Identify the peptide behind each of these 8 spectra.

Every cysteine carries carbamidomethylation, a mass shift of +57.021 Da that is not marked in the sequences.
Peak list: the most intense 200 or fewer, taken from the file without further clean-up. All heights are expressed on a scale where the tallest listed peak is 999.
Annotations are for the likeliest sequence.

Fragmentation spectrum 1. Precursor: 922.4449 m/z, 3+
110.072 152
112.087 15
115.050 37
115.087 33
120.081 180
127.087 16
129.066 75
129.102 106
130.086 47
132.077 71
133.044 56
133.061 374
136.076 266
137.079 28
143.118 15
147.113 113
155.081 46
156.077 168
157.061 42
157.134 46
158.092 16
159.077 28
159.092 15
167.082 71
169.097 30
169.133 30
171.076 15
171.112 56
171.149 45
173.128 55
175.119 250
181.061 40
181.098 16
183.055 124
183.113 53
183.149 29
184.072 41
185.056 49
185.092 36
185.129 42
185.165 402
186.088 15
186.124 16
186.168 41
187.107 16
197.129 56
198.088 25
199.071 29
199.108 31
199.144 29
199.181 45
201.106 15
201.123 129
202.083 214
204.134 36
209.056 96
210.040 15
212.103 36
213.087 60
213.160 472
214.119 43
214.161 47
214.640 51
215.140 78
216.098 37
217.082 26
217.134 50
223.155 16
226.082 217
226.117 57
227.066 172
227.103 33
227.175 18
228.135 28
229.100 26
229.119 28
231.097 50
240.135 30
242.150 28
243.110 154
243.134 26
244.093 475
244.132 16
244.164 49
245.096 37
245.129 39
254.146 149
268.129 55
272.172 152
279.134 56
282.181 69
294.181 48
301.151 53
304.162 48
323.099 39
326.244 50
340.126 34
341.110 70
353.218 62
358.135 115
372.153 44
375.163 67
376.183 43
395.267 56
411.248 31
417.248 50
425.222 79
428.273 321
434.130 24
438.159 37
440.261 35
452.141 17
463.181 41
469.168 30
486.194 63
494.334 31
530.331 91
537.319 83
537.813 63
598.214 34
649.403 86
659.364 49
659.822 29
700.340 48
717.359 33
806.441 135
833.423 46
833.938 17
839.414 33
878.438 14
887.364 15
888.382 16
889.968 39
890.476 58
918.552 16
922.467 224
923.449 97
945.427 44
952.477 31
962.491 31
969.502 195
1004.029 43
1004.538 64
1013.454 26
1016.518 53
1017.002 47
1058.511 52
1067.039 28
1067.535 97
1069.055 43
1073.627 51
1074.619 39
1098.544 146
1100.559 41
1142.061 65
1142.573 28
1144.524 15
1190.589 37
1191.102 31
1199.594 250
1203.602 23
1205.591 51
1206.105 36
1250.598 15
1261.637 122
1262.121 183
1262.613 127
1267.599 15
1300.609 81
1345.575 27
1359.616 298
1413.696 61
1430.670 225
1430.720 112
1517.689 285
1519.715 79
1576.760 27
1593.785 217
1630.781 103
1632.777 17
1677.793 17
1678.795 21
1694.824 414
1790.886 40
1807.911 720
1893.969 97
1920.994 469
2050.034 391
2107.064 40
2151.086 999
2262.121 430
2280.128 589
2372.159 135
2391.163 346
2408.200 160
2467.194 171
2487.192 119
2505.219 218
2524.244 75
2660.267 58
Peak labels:
175.119,y1 +R
272.172,y2 +P
428.273,y3 +R
214.640,y3++
717.359,y6 +SSD
1430.720,y12
1593.785,y13 +Y
1694.824,y14 +T
1807.911,y15 +L
1920.994,y16 +I
2050.034,y17 +E
2151.086,y18 +T
2280.128,y19 +E
2408.200,y20 +Q
244.093,b2 +DQ
358.135,b3 +N
486.194,b4 +Q
158.092,y1-NH3
411.248,y3-NH3
700.340,y6-NH3
945.427,y8-NH3
1058.511,y9-NH3
1300.609,y11-NH3
1413.696,y12-NH3
1576.760,y13-NH3
1677.793,y14-NH3
1790.886,y15-NH3
1016.518,y17-H2O++
1017.002,y17-NH3++
1067.039,y18-H2O++
1067.535,y18-NH3++
2262.121,y19-H2O
2391.163,y20-NH3
2505.219,y21-NH3
226.082,b2-H2O
227.066,b2-NH3
340.126,b3-H2O
341.110,b3-NH3
469.168,b4-NH3
598.214,b5-NH3
1430.670,b12-H2O
216.098,a2
197.129,int. LT-H2O
199.181,int. IL-CO
213.087,int. ET-H2O
215.140,int. LT
227.175,int. IL
228.135,int. LN
231.097,int. ET
242.150,int. QL
243.110,int. QN
243.134,int. EI
372.153,int. NQE
112.087,imm(R-NH3)
136.076,imm(Y)
137.079,imm(Y) isotope
245.096,b2 isotope
1678.795,y14-NH3 isotope
Best match: DQNQETEILTYLNQLNMSSDRPR
Estimated confidence: firm
Backbone bonds with an ion: 14 of 22 | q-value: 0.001 | Precursor neutral mass: 2764.313 Da

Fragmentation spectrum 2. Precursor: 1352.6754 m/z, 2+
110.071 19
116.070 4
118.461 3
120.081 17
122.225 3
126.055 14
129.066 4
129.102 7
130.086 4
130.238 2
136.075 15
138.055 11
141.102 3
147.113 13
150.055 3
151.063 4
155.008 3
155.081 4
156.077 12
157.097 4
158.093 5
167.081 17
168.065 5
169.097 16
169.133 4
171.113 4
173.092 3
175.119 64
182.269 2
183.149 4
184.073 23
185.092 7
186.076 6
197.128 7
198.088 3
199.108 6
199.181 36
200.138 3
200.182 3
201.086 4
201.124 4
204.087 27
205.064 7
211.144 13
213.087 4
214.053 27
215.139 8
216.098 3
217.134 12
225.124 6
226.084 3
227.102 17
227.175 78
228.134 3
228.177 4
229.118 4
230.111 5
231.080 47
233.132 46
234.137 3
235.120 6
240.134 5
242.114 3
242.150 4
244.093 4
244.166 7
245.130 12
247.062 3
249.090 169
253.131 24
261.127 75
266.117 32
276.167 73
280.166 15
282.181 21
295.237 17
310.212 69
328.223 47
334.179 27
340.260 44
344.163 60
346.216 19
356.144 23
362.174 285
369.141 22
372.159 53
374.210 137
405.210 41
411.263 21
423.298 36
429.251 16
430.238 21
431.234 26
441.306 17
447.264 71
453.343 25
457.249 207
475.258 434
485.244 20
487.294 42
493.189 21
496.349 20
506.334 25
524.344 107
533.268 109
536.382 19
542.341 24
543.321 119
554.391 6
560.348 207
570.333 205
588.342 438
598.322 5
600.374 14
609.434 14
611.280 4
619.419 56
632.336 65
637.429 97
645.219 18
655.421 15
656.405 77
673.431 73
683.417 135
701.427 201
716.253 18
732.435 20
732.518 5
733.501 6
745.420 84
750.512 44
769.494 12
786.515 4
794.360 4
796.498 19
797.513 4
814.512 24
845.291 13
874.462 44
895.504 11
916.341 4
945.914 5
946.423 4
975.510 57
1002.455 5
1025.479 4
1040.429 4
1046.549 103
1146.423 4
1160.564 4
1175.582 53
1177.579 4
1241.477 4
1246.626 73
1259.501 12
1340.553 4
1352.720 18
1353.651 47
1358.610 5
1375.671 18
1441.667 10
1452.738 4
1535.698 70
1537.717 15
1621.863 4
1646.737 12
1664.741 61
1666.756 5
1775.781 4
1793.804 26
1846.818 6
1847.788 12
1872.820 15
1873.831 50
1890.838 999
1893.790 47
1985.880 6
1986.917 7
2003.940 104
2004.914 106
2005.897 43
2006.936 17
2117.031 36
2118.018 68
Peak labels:
175.119,y1 +R
276.167,y2 +T
405.210,y3 +E
533.268,y4 +Q
632.336,y5 +V
745.420,y6 +L
874.462,y7 +E
975.510,y8 +T
1046.549,y9 +A
1175.582,y10 +E
1246.626,y11 +A
1375.671,y12 +E
1535.698,y13 +C
1664.741,y14 +E
1890.838,y16 +PE
945.914,y16++
1002.455,y17++ +L
227.175,b2 +LL
328.223,b3 +T
475.258,b4 +M(+15.99)
588.342,b5 +I
701.427,b6 +I
814.512,b7 +L
158.093,y1-NH3
1646.737,y14-H2O
1775.781,y15-H2O
1872.820,y16-H2O
310.212,b3-H2O
411.263,b4-CH4SO
457.249,b4-H2O
524.344,b5-CH4SO
570.333,b5-H2O
637.429,b6-CH4SO
683.417,b6-H2O
750.512,b7-CH4SO
796.498,b7-H2O
199.181,a2
447.264,a4
560.348,a5
673.431,a6
786.515,a7
155.081,int. AT-H2O
173.092,int. AT
183.149,int. LP-CO
197.128,int. LT-H2O
199.108,int. PE-CO
200.138,int. VQ-CO
201.086,int. EA
211.144,int. LP
215.139,int. LT
227.102,int. PE
228.134,int. VQ
231.080,int. TM(+15.99)-H2O
233.132,int. M(+15.99)I-CO
249.090,int. TM(+15.99)
261.127,int. M(+15.99)I
340.260,int. IIL
344.163,int. LTM(+15.99)-H2O
356.144,int. PEE
362.174,int. LTM(+15.99)
374.210,int. M(+15.99)II
487.294,int. M(+15.99)IIL
645.219,int. PEECE
716.253,int. PEECEA
200.182,a2 isotope
228.177,b2 isotope
234.137,int. M(+15.99)I-CO isotope
946.423,y16++ isotope
Best match: LLTM(+15.99)IILPEECEAEATELVQETR
Estimated confidence: firm
Backbone bonds with an ion: 20 of 22 | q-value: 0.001 | Precursor neutral mass: 2703.336 Da

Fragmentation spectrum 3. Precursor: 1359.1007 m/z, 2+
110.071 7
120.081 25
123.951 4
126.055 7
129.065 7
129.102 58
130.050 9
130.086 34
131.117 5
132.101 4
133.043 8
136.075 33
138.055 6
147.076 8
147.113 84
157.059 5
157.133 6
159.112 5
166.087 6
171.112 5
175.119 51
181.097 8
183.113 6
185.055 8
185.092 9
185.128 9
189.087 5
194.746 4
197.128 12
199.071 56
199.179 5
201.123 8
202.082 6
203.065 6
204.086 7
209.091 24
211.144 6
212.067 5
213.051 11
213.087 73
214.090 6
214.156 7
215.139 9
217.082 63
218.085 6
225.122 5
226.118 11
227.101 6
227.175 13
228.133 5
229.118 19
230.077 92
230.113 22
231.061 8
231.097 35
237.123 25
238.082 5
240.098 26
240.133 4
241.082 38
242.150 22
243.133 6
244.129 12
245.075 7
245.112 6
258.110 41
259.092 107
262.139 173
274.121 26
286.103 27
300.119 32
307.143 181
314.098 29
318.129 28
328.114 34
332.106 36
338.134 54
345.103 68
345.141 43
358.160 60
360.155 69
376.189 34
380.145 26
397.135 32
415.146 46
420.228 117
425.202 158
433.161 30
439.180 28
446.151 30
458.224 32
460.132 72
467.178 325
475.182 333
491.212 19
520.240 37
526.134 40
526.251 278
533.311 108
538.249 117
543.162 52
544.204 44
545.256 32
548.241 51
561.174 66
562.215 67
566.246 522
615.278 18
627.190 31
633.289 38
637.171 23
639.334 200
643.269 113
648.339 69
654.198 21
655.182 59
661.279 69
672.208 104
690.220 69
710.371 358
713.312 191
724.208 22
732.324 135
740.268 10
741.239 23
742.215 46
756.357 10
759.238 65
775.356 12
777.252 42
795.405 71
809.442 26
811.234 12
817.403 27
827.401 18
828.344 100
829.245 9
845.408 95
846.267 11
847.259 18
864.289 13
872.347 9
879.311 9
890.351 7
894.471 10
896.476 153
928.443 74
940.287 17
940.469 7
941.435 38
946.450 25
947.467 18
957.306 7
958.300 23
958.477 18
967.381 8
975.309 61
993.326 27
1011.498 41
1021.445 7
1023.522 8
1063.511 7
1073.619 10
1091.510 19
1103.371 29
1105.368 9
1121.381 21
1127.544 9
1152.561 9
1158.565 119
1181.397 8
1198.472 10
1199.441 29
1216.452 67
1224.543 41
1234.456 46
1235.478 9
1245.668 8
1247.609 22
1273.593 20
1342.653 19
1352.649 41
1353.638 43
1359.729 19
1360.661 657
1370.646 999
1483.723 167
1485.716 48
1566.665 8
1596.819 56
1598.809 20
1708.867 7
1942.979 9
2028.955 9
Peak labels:
147.113,y1 +K
262.139,y2 +D
425.202,y3 +Y
526.251,y4 +T
639.334,y5 +L
710.371,y6 +A
809.442,y7 +V
896.476,y8 +S
1011.498,y9 +D
1158.565,y10 +F
1273.593,y11 +D
1370.646,y12 +P
1483.723,y13 +L
1596.819,y14 +L
230.077,b2 +DN
345.103,b3 +D
460.132,b4 +D
561.174,b5 +T
690.220,b6 +E
777.252,b7 +S
864.289,b8 +S
993.326,b9 +E
1121.381,b10 +Q
129.102,y1-H2O
130.086,y1-NH3
244.129,y2-H2O
245.112,y2-NH3
212.067,b2-H2O
213.051,b2-NH3
543.162,b5-H2O
672.208,b6-H2O
759.238,b7-H2O
846.267,b8-H2O
847.259,b8-NH3
975.309,b9-H2O
1103.371,b10-H2O
1216.452,b11-H2O
202.082,a2
157.133,int. AL-CO
171.112,int. VA
185.055,int. DS-H2O
185.092,int. PD-CO
185.128,int. AL
189.087,int. DT-CO
197.128,int. LT-H2O
199.071,int. DT-H2O
199.179,int. LL-CO
203.065,int. DS
211.144,int. LP
213.087,int. PD
214.156,int. QL-CO
215.139,int. LT
217.082,int. DT
227.175,int. LL
230.113,int. EQ-CO
231.061,int. DD
231.097,int. TE
240.098,int. EQ-H2O
242.150,int. QL
258.110,int. EQ
300.119,int. TES-H2O
314.098,int. DDT-H2O
318.129,int. TES
332.106,int. DDT
345.141,int. SEQ
360.155,int. PDF
380.145,int. TYD
446.151,int. NDDT
458.224,int. SEQL
475.182,int. PDFD
562.215,int. PDFDS
661.279,int. PDFDSV
120.081,imm(F)
136.075,imm(Y)
214.090,int. PD isotope
218.085,int. DT isotope
Best match: DNDDTESSEQLLPDFDSVALTYDK
Estimated confidence: firm
Backbone bonds with an ion: 22 of 23 | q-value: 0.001 | Precursor neutral mass: 2716.187 Da

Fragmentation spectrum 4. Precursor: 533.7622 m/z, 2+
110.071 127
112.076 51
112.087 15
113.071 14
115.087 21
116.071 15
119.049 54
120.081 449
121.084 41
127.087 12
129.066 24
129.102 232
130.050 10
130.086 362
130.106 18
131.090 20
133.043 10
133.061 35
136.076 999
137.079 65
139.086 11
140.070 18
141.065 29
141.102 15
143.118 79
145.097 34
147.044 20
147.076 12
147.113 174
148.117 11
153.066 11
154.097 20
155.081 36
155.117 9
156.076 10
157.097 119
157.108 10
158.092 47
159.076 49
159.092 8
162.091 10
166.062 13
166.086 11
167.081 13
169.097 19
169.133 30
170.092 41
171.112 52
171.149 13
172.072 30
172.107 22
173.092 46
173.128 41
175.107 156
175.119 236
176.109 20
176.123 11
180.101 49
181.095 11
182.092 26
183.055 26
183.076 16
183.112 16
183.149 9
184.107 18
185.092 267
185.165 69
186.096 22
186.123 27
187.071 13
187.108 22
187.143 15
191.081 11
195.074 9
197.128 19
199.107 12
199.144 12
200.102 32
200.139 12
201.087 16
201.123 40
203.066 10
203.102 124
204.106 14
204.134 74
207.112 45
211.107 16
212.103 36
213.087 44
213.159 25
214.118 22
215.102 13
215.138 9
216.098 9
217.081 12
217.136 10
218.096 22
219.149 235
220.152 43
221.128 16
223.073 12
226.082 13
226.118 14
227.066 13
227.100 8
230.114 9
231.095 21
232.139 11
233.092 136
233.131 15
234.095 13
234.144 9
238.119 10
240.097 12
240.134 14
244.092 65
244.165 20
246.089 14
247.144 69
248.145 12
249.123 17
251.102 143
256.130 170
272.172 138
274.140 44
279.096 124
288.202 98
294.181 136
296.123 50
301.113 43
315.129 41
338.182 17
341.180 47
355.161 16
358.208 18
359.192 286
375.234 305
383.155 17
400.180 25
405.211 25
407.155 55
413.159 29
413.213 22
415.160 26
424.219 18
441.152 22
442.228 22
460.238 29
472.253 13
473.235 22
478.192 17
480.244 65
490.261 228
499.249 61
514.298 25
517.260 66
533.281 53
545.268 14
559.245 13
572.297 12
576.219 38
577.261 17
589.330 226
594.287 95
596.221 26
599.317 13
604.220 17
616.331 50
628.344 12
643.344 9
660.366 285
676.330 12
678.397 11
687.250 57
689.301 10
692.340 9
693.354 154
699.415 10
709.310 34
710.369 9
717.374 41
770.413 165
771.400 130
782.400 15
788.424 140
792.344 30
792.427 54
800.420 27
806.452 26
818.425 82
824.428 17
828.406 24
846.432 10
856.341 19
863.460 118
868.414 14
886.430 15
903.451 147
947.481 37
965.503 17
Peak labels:
175.119,y1 +R
288.202,y2 +L
375.234,y3 +S
490.261,y4 +D
589.330,y5 +V
660.366,y6 +A
788.424,y7 +Q
903.451,y8 +D
279.096,b2 +YD
407.155,b3 +Q
478.192,b4 +A
577.261,b5 +V
157.108,y1-H2O
158.092,y1-NH3
358.208,y3-NH3
472.253,y4-H2O
473.235,y4-NH3
572.297,y5-NH3
643.344,y6-NH3
770.413,y7-H2O
771.400,y7-NH3
886.430,y8-NH3
559.245,b5-H2O
251.102,a2
315.129,int. DQA
112.087,imm(R-NH3)
136.076,imm(Y)
137.079,imm(Y) isotope
176.123,y1 isotope
Best match: YDQAVDSLR
Estimated confidence: firm
Backbone bonds with an ion: 8 of 8 | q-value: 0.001 | Precursor neutral mass: 1065.510 Da

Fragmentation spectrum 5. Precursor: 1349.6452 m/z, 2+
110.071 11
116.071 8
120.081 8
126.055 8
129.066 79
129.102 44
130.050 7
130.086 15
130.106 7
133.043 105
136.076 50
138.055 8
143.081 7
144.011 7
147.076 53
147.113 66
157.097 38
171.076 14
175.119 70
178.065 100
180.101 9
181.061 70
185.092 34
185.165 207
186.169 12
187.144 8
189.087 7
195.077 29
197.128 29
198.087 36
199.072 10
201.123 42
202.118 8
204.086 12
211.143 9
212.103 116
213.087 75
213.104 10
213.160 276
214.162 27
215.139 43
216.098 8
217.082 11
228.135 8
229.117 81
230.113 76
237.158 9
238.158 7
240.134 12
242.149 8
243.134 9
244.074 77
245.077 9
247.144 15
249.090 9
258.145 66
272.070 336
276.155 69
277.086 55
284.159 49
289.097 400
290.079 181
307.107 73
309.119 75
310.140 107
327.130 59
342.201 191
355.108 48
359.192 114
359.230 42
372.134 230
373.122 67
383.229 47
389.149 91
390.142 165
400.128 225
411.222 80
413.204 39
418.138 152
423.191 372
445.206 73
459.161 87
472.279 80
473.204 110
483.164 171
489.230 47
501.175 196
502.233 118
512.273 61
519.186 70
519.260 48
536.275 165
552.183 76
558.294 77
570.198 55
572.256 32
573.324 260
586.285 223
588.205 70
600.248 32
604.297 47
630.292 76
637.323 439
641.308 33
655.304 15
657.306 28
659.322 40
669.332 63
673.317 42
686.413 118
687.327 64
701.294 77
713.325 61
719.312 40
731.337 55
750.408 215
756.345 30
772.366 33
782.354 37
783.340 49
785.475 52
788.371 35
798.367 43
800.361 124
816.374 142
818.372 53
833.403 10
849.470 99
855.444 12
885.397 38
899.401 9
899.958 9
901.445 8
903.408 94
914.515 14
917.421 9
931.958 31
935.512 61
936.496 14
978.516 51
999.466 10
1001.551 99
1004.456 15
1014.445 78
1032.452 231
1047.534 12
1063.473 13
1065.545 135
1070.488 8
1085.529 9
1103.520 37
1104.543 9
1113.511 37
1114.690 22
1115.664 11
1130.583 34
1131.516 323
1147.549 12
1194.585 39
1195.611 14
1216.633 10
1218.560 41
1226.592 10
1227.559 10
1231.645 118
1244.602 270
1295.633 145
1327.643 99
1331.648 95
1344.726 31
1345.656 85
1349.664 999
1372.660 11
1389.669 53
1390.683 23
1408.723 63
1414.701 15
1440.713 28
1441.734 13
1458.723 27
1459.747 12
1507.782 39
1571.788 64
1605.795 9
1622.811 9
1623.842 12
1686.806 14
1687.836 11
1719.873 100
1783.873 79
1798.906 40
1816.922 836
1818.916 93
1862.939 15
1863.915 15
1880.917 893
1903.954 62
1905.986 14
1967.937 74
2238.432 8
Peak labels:
147.113,y1 +K
276.155,y2 +E
423.191,y3 +M(+15.99)
536.275,y4 +L
637.323,y5 +T
750.408,y6 +I
849.470,y7 +V
978.516,y8 +E
1065.545,y9 +S
1194.585,y10 +E
1295.633,y11 +T
1408.723,y12 +L
1571.788,y13 +Y
1686.806,y14 +D
1783.873,y15 +P
1880.917,y16 +P
1967.937,y17 +S
213.160,b2 +LV
342.201,b3 +E
502.233,b4 +C
630.292,b5 +Q
731.337,b6 +T
818.372,b7 +S
129.102,y1-H2O
130.086,y1-NH3
258.145,y2-H2O
359.192,y3-CH4SO
472.279,y4-CH4SO
573.324,y5-CH4SO
785.475,y7-CH4SO
914.515,y8-CH4SO
1001.551,y9-CH4SO
1047.534,y9-H2O
1231.645,y11-CH4SO
1344.726,y12-CH4SO
1507.782,y13-CH4SO
1622.811,y14-CH4SO
1719.873,y15-CH4SO
1816.922,y16-CH4SO
931.958,y16-H2O++
1903.954,y17-CH4SO
713.325,b6-H2O
800.361,b7-H2O
185.165,a2
310.140,int. PPD
372.134,int. CQT-H2O
389.149,int. VEC
390.142,int. CQT
400.128,int. ECQ-H2O
418.138,int. ECQ
473.204,int. PPDY
519.186,int. ECQT
586.285,int. PPDYL
133.043,imm(C(cam))
136.076,imm(Y)
130.106,y1-H2O isotope
186.169,a2 isotope
214.162,b2 isotope
Best match: LVECQTSPPDYLTESEVITLM(+15.99)EK
Estimated confidence: firm
Backbone bonds with an ion: 21 of 22 | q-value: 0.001 | Precursor neutral mass: 2697.276 Da

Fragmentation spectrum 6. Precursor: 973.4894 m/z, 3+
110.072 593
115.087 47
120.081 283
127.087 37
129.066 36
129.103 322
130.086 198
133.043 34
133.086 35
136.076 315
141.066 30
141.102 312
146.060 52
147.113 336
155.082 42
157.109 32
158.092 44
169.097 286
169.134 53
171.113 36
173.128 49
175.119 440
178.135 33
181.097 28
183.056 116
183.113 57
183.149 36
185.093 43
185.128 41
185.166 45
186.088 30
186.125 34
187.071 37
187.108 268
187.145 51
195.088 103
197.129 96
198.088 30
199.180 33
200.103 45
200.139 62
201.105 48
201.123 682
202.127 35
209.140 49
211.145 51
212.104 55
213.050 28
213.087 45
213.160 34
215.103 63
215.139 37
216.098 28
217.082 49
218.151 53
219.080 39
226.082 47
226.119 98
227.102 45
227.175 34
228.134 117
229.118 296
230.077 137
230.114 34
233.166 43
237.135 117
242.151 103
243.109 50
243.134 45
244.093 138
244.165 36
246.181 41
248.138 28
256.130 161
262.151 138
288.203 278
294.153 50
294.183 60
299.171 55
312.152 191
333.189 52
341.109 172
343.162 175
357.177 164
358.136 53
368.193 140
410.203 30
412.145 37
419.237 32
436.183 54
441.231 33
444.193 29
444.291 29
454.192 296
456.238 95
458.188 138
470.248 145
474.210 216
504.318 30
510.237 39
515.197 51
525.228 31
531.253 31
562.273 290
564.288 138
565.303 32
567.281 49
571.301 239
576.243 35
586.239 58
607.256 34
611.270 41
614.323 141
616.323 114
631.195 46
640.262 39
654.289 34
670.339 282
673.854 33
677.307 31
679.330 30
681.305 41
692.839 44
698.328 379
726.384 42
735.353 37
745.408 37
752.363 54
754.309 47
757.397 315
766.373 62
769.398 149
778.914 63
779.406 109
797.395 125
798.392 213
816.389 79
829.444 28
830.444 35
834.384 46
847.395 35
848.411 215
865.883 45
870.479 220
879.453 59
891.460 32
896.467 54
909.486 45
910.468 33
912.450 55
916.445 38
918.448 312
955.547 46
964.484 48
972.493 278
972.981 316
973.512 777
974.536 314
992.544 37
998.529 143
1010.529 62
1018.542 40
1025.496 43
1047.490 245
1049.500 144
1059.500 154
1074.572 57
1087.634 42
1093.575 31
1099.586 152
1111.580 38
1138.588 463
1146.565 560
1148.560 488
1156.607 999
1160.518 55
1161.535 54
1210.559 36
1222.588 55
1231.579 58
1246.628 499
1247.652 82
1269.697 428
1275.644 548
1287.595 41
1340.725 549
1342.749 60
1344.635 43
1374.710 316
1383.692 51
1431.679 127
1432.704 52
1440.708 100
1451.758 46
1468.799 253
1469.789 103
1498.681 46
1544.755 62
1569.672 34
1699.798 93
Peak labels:
175.119,y1 +R
288.203,y2 +L
614.323,y5 +NPD
816.389,y7 +SD
1160.518,y10 +TQD
1344.635,y12 +LA
1431.679,y13 +S
1544.755,y14 +L
456.238,b8++
1010.529,b9 +V
1138.588,b10 +Q
1275.644,b11 +H
1374.710,b12 +V
157.109,y1-H2O
158.092,y1-NH3
237.135,b2-NH3
212.104,b4-NH3++
778.914,b14-H2O++
779.406,b14-NH3++
1247.652,a11
110.072,imm(H)
Best match: RPADTQELVQHVLSLATQDSDNPDLR
Estimated confidence: good
Backbone bonds with an ion: 12 of 25 | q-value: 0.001 | Precursor neutral mass: 2917.446 Da

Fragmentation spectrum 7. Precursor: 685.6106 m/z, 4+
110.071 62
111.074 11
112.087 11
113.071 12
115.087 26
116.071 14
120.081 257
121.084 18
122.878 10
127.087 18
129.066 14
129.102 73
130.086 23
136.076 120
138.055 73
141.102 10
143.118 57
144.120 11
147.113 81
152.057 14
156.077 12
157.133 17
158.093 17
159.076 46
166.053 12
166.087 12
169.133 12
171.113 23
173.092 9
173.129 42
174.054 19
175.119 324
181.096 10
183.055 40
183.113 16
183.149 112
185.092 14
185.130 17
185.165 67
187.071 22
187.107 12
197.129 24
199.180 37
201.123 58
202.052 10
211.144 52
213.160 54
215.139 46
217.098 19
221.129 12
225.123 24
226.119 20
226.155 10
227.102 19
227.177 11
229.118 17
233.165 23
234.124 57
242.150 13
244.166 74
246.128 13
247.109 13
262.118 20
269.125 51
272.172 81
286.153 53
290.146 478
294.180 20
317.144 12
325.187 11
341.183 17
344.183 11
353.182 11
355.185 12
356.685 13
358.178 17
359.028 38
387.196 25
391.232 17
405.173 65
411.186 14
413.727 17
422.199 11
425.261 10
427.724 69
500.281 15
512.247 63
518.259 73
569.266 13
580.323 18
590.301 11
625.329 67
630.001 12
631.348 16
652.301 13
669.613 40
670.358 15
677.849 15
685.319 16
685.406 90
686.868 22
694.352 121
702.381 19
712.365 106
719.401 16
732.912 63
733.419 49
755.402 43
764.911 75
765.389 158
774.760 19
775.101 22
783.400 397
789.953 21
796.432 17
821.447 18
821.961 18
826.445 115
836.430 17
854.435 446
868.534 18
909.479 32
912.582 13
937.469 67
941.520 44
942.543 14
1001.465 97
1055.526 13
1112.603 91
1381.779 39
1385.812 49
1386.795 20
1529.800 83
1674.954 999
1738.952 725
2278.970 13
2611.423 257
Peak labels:
175.119,y1 +R
290.146,y2 +D
405.173,y3 +D
518.259,y4 +L
631.348,y5 +L
702.381,y6 +A
1112.603,y10
1381.779,y12 +LR
764.911,y13++ +M(+15.99)
821.447,y14++ +L
1738.952,y15 +P
580.323,y15+++
286.153,b2 +ER
512.247,b4 +PE
625.329,b5 +L
712.365,b6 +S
356.685,b6++
783.400,b7 +A
854.435,b8 +A
427.724,b8++
1001.465,b9 +M(+15.99)
158.093,y1-NH3
732.912,y13-CH4SO++
1674.954,y15-CH4SO
269.125,b2-NH3
694.352,b6-H2O
765.389,b7-H2O
836.430,b8-H2O
937.469,b9-CH4SO
755.402,a7
826.445,a8
669.613,prec-CH4SO++++
157.133,int. LA-CO
159.076,int. SA
173.129,int. LS-CO
183.113,int. LS-H2O
183.149,int. PL-CO
185.130,int. LA
199.180,int. LL-CO
201.123,int. LS
211.144,int. PL
227.102,int. PE
227.177,int. LL
229.118,int. LD
358.178,int. M(+15.99)PL
112.087,imm(R-NH3)
733.419,y13-CH4SO++ isotope
Best match: ERPELSAAM(+15.99)PLM(+15.99)LRPLAEALLDDR
Estimated confidence: firm
Backbone bonds with an ion: 17 of 23 | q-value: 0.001 | Precursor neutral mass: 2738.413 Da

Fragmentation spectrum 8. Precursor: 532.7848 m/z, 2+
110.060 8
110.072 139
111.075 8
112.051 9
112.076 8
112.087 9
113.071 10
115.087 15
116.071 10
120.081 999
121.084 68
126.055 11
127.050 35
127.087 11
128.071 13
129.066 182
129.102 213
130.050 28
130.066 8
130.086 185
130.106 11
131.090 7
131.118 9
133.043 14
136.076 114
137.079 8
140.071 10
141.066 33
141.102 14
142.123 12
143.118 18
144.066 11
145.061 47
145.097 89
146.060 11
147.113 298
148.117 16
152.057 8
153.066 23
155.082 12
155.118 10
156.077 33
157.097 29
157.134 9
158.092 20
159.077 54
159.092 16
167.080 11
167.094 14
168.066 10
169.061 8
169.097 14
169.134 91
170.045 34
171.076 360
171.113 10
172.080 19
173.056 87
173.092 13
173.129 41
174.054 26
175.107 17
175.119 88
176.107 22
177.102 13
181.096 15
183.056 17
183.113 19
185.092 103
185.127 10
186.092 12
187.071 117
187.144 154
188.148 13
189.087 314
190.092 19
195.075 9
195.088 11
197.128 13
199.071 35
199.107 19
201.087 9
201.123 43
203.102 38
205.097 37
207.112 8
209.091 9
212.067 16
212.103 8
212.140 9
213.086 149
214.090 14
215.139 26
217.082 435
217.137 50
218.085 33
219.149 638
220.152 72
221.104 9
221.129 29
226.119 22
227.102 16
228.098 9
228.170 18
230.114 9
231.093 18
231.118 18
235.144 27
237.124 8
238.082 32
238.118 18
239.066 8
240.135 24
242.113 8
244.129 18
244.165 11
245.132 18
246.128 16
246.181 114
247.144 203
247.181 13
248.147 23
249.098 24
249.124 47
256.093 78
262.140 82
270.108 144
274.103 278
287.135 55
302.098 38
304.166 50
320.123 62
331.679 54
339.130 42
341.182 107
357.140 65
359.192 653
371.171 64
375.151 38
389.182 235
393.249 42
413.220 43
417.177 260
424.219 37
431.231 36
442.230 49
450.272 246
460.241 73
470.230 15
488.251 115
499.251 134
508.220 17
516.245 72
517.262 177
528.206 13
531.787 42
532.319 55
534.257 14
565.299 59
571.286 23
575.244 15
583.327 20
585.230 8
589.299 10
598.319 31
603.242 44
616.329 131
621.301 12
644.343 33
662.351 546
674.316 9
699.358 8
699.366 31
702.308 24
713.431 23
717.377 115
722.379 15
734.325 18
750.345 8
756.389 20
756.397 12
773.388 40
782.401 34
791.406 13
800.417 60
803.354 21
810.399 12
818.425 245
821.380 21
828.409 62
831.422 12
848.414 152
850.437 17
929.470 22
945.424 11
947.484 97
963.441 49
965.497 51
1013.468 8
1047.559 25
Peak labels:
147.113,y1 +K
262.140,y2 +D
359.192,y3 +P
460.241,y4 +T
517.262,y5 +G
616.329,y6 +V
717.377,y7 +T
818.425,y8 +T
965.497,y9 +F
247.144,b2 +VF
129.102,y1-H2O
130.086,y1-NH3
244.129,y2-H2O
341.182,y3-H2O
442.230,y4-H2O
499.251,y5-H2O
598.319,y6-H2O
699.366,y7-H2O
800.417,y8-H2O
947.484,y9-H2O
431.231,b4-H2O
219.149,a2
120.081,imm(F)
121.084,imm(F) isotope
131.090,y1-NH3 isotope
148.117,y1 isotope
220.152,a2 isotope
248.147,b2 isotope
Best match: VFTTVGTPDK
Estimated confidence: firm
Backbone bonds with an ion: 9 of 9 | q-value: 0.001 | Precursor neutral mass: 1063.555 Da

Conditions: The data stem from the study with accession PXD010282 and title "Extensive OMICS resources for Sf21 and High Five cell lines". The study covers Spodoptera frugiperda and Trichoplusia ni. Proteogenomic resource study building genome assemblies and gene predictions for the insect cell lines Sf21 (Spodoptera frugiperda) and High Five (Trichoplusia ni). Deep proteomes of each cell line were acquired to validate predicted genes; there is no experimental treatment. The protein sample was treated with trypsin for digestion. Multiply charged fragments may be listed at their singly charged m/z, since the data were charge-deconvoluted.